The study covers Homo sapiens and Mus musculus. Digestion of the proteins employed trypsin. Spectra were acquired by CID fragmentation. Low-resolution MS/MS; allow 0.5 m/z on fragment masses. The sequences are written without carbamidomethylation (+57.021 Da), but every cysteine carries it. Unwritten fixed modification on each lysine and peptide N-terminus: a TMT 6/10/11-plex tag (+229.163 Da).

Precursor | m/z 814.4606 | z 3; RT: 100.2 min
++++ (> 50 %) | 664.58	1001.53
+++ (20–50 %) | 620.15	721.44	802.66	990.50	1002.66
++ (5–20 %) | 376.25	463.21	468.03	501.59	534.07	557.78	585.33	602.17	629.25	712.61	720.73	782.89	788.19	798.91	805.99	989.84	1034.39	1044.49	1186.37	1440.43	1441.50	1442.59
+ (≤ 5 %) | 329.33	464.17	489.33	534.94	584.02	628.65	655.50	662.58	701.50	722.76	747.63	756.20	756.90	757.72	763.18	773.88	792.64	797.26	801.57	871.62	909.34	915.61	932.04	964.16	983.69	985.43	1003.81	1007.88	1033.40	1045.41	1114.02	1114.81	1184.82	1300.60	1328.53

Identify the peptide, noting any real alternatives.
1. EVGELQAQTAALPLEQASK | 99%

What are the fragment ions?
376.25 y_1; 463.21 y_2; 464.17 y_2 isotope; 501.59 y_7 2+; 534.07 y_3; 534.94 y_3 isotope; 557.78 y_8 2+; 629.25 y_10 2+ or b_10 2+; 664.58 b_11 2+; 720.73 b_12 2+; 964.16 y_16 2+; 990.50 b_17 2+; 1001.53 y_7; 1002.66 y_7 isotope

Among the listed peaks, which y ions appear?
y1, y2, y3, y7, y8 and y16.

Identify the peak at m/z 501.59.
m/z 501.59 is labelled y_7 2+, which refers to the last 7 residues (PLEQASK), charge 2+.